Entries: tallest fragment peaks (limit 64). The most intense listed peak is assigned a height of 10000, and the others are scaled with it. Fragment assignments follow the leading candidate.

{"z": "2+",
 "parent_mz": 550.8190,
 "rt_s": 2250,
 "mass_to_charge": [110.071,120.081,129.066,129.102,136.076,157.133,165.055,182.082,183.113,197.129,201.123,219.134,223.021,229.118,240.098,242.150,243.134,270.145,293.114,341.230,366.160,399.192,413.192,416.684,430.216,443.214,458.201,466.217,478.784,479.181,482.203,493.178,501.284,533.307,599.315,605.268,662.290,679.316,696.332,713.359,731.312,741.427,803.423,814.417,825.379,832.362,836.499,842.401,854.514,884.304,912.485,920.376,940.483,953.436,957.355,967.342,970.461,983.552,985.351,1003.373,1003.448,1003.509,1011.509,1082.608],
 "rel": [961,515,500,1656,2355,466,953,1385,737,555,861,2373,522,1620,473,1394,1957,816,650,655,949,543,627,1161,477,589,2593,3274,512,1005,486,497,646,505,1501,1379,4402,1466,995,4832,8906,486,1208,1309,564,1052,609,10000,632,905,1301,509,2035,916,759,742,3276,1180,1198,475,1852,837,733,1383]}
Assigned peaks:
| m/z | ion |
|---|---|
| 741.427 | b6 |
| 854.514 | b7 |
| 983.552 | b8 |
| 229.118 | y2-H2O |
| 836.499 | b7-H2O |
Rank 1: KEIQNKIEV
Confidence: likely
Runners-up: DLVDRIGITV (long shot)
Precursor neutral mass: 1099.623 Da

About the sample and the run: The sample comes from Homo sapiens. A protease was not used on the sample before the peptides were measured. These spectra were measured on Orbitrap Ascend.